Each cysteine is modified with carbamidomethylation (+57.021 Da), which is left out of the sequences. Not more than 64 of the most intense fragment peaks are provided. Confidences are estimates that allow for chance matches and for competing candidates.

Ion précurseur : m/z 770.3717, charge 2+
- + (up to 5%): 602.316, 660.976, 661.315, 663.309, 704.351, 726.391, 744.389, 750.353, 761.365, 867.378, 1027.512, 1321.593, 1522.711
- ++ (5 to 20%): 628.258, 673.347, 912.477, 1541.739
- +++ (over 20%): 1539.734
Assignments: y6 (602.316), y7 +A (673.347), y8 +A (744.389), y10 +PA (912.477), y11 +D (1027.512), b6 (628.258), b9 +PAA (867.378), y8-H2O (726.391), precursor-H2O++ (761.365), precursor (1539.734)
Candidate: PAENTDPAAAPTDAAK (0.90)
Mods: none
Formula: C64H102N18O26
Theoretical neutral mass: 1538.7213 Da
Matched intensity: 81%
Backbone bonds with an ion: 5 of 15
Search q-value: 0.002
Measured neutral mass: 1538.729 Da
Residues whose order the peaks leave open: P1-T5, P7-A8, P11-K16

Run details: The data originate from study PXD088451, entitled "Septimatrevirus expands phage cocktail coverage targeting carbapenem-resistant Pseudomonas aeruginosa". Peptides were produced with trypsin as the protease. Recorded on timsTOF HT.